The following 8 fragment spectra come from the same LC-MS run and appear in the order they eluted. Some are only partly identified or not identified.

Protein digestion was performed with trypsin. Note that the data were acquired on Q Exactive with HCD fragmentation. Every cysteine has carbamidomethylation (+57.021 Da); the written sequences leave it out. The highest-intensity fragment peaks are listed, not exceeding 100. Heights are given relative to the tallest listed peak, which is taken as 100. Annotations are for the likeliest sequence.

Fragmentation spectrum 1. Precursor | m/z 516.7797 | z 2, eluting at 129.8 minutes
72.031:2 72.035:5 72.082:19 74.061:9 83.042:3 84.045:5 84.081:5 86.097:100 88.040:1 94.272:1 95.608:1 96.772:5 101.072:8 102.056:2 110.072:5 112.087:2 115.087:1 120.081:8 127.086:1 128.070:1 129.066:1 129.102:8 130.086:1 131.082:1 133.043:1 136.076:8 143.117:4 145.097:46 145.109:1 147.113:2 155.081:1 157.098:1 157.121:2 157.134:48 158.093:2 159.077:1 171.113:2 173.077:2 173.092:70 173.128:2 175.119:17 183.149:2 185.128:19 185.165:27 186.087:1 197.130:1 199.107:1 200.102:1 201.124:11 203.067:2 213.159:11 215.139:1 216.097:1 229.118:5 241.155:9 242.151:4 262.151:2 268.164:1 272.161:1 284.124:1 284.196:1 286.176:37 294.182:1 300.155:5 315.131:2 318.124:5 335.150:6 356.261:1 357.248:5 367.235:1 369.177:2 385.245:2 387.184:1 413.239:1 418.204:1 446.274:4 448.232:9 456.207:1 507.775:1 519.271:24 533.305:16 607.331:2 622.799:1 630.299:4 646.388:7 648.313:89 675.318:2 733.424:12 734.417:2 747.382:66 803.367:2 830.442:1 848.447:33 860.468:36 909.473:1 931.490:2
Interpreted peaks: none made
Possible identities: unknown

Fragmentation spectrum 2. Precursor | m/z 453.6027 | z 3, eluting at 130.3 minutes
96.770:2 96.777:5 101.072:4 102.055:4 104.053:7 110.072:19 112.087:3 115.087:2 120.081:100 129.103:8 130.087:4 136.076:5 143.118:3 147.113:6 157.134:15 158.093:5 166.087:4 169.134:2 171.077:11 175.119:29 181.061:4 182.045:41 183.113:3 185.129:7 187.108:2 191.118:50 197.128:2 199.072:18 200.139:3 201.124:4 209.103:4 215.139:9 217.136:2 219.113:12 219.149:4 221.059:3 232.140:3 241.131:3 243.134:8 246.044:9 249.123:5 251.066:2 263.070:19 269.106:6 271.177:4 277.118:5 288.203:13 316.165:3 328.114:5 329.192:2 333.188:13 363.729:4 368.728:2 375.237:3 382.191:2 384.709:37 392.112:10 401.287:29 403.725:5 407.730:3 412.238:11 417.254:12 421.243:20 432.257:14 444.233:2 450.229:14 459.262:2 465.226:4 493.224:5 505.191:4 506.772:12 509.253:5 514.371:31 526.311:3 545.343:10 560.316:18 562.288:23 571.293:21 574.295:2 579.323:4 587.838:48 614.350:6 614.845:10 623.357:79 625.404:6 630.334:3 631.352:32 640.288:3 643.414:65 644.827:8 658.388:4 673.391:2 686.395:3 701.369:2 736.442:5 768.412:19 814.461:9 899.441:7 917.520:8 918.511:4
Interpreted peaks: 175.119 y1; 232.140 y2; 333.188 y3; 432.257 y4; 545.343 y5; 673.391 y6; 917.520 y8; 459.262 y8²⁺; 587.838 y10²⁺; 623.357 y11²⁺; 185.129 b2; 686.395 b6; 814.461 b7; 407.730 b7²⁺; 158.093 y1-NH3; 316.165 y3-NH3; 579.323 y10-NH3²⁺; 614.350 y11-H2O²⁺; 614.845 y11-NH3²⁺; 157.134 a2; 329.192 int. ATR; 101.072 immonium Q; 112.087 immonium R-NH3; 120.081 immonium F
Possible identities:
* IATRPFQLVTGR	firm, 99%

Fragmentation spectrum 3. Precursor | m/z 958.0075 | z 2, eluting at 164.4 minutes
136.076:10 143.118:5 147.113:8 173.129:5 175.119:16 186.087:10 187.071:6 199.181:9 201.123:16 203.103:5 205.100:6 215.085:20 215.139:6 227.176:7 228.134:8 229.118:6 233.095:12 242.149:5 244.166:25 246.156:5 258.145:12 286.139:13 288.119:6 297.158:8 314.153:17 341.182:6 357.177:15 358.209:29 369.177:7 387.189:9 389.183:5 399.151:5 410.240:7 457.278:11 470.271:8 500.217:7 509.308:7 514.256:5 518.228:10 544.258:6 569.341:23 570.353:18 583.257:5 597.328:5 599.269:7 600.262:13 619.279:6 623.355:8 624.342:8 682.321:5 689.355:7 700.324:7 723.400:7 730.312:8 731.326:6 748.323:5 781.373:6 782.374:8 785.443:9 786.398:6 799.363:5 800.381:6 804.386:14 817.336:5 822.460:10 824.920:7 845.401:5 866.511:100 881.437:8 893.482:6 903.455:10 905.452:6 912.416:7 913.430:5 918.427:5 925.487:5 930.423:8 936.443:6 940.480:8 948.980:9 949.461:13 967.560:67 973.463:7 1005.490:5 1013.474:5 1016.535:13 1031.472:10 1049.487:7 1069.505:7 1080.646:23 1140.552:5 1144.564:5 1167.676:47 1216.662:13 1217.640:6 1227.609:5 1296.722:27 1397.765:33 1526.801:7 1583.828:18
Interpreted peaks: 147.113 y1; 244.166 y2; 358.209 y3; 457.278 y4; 866.511 y8; 967.560 y9; 1080.646 y10; 1167.676 y11; 1296.722 y12; 1397.765 y13; 1526.801 y14; 1583.828 y15; 233.095 b2; 389.183 b4; 518.228 b5; 619.279 b6; 748.323 b7; 1049.487 b10; 341.182 y3-NH3; 215.085 b2-H2O; 314.153 b3-H2O; 500.217 b5-H2O; 730.312 b7-H2O; 817.336 b8-H2O; 930.423 b9-H2O; 1031.472 b10-H2O; 205.100 a2; 948.980 precursor-H2O²⁺; 173.129 int. TV-CO; 187.071 int. GE; 201.123 int. TV; 215.139 int. LT; 242.149 int. QL; 258.145 int. TVG; 286.139 int. VGE; 288.119 int. GET; 297.158 int. PAQ; 387.189 int. TVGE; 410.240 int. PAQL; 509.308 int. PAQLV; 623.355 int. PAQLVN
Possible identities:
* MTVGETESLTPAQLVNPK	good, 90%

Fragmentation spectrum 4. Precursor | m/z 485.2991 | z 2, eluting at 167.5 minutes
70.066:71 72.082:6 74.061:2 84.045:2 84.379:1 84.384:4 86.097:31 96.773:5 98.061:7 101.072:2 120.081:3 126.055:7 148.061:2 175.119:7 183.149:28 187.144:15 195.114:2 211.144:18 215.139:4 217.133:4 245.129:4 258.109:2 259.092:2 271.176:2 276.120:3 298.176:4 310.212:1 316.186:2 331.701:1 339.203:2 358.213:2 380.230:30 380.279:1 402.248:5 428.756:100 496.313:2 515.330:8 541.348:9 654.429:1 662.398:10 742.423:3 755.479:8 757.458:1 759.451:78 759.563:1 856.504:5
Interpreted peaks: 175.119 y1; 402.248 y3; 515.330 y4; 662.398 y5; 331.701 y5²⁺; 759.451 y6; 380.230 y6²⁺; 856.504 y7; 428.756 y7²⁺; 211.144 b2; 742.423 y6-NH3; 183.149 a2; 195.114 int. PP; 217.133 int. PF-CO; 245.129 int. PF; 358.213 int. PFL; 70.066 immonium P; 86.097 immonium L/I; 120.081 immonium F
Possible identities:
* IPPFLINR	firm, 99%

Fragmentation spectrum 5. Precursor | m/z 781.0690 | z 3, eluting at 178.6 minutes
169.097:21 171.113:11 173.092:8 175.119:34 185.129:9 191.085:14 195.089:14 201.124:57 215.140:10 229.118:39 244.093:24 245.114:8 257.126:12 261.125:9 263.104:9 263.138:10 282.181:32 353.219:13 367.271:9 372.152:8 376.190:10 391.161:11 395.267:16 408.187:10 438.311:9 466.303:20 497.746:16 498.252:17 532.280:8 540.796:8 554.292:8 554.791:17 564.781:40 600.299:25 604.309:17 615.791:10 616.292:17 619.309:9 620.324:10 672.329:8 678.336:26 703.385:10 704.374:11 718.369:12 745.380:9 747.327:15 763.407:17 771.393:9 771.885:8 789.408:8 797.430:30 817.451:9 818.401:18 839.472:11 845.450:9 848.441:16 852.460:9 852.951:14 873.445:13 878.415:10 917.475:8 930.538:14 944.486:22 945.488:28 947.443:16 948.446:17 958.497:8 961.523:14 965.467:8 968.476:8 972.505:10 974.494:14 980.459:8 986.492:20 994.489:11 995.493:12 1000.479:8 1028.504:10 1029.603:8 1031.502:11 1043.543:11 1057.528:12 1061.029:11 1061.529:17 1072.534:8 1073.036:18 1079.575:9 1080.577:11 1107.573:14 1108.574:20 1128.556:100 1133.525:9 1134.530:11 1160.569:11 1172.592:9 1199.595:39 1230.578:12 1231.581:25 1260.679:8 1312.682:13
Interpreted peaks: 175.119 y1; 917.475 y7; 974.494 y8; 1031.502 y9; 1128.556 y10; 564.781 y10²⁺; 1199.595 y11; 600.299 y11²⁺; 1312.682 y12; 797.430 y15²⁺; 229.118 b2; 376.190 b3; 747.327 b6; 1028.504 b9; 704.374 y13-H2O²⁺; 852.460 y16-H2O²⁺; 852.951 y16-NH3²⁺; 201.124 a2; 282.181 int. PAL; 372.152 int. DQQ; 391.161 int. FDQ; 395.267 int. PALI; 466.303 int. PALIA
Possible identities:
* DLFDQQPALIAPGGNAYTHRR at M+1	firm, 99%

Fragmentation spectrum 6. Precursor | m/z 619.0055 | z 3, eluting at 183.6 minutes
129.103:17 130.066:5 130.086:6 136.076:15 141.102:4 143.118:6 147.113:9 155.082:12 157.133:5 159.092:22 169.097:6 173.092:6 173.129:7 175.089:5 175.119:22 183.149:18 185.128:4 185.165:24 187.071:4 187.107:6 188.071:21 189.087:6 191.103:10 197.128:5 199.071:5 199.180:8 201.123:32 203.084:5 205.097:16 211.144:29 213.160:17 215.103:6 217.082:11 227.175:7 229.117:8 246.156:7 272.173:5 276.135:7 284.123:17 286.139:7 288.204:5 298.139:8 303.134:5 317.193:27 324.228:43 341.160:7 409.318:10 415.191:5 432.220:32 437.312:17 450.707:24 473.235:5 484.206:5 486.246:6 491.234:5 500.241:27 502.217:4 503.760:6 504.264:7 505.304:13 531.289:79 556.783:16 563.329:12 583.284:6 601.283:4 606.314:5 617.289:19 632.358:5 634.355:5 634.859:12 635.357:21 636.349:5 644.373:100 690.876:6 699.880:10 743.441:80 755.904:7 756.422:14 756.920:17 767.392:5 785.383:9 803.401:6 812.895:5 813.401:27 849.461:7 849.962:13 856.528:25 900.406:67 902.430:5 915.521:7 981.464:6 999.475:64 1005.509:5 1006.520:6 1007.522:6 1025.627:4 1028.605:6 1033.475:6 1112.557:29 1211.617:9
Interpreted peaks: 175.119 y1; 246.156 y2; 317.193 y3; 432.220 y4; 531.289 y5; 644.373 y6; 743.441 y7; 856.528 y8; 217.082 b2; 617.289 b6; 785.383 b8; 900.406 b9; 450.707 b9²⁺; 999.475 b10; 500.241 b10²⁺; 1112.557 b11; 556.783 b11²⁺; 1211.617 b12; 606.314 b12²⁺; 415.191 y4-NH3; 199.071 b2-H2O; 981.464 b10-H2O; 491.234 b10-H2O²⁺; 189.087 a2; 141.102 int. PA-CO; 169.097 int. PA; 185.165 int. VL-CO; 187.071 int. EG; 187.107 int. DV-CO; 213.160 int. VL; 215.103 int. DV; 284.123 int. PAD; 286.139 int. ADV
Possible identities:
* SEGK[Methyl]NSPADVLVLVDAAR	fair, 75%
* SE[Methyl]GKNSPADVLVLVDAAR	speculative, 5%
* something else	speculative, 20%

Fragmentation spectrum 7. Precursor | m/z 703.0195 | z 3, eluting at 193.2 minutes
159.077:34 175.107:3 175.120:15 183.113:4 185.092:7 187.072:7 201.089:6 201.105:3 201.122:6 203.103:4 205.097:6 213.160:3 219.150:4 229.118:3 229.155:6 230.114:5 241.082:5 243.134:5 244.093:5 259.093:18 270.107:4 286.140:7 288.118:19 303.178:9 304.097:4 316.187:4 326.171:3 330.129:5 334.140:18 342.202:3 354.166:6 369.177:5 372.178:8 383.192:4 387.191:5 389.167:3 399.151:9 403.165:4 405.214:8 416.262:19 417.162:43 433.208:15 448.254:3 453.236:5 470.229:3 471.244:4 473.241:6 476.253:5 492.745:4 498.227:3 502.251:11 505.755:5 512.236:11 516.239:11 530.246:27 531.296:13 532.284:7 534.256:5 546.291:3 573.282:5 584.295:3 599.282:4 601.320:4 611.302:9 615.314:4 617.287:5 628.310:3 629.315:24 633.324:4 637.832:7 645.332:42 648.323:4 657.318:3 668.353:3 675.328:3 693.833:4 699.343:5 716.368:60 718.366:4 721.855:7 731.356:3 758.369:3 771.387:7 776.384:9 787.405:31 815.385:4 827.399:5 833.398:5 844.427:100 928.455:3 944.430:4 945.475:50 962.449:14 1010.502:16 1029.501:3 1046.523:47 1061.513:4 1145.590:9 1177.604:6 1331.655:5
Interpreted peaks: none made
Possible identities: none found

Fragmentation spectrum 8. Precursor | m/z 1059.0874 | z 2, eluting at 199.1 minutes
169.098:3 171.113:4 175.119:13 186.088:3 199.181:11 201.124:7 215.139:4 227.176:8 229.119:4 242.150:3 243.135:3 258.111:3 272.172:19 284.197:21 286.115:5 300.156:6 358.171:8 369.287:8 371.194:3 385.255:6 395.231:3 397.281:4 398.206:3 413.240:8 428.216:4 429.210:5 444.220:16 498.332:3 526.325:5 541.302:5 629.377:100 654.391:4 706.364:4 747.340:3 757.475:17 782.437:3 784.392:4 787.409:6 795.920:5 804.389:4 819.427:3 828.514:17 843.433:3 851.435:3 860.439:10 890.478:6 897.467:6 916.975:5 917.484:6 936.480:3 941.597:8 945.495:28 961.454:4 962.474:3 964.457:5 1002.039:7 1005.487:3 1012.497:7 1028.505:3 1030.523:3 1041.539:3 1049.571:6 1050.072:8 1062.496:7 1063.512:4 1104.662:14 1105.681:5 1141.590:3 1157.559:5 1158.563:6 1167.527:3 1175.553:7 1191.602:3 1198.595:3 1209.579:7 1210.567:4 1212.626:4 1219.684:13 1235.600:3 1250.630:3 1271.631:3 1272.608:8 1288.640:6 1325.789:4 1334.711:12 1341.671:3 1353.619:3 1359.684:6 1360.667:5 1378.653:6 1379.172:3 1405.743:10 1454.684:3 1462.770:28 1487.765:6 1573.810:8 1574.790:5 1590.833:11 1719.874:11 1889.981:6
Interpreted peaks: 175.119 y1; 272.172 y2; 385.255 y3; 629.377 y5; 757.475 y6; 828.514 y7; 941.597 y8; 1104.662 y9; 1219.684 y10; 1334.711 y11; 1405.743 y12; 1462.770 y13; 1590.833 y14; 795.920 y14²⁺; 1719.874 y15; 860.439 y15²⁺; 916.975 y16²⁺; 1889.981 y17; 945.495 y17²⁺; 1002.039 y18²⁺; 227.176 b2; 284.197 b3; 397.281 b4; 526.325 b5; 654.391 b6; 782.437 b8; 897.467 b9; 1012.497 b10; 1175.553 b11; 1288.640 b12; 1359.684 b13; 1487.765 b14; 1573.810 y14-NH3; 787.409 y14-NH3²⁺; 851.435 y15-H2O²⁺; 936.480 y17-H2O²⁺; 1157.559 b11-H2O; 1271.631 b12-NH3; 1341.671 b13-H2O; 784.392 b15-NH3²⁺; 199.181 a2; 369.287 a4; 498.332 a5; 1049.571 precursor-H2O²⁺; 1050.072 precursor-NH3²⁺; 171.113 int. IG; 186.088 int. QG; 215.139 int. LE-CO; 243.135 int. LE; 258.111 int. EQ; 300.156 int. GLE; 371.194 int. LEQ; 413.240 int. IGLE; 428.216 int. GLEQ; 917.484 y16²⁺ iso1; 1158.563 b11-H2O iso1
Possible identities:
* IIGLEQGADDYLAKPFLPR at M+1	good, 90%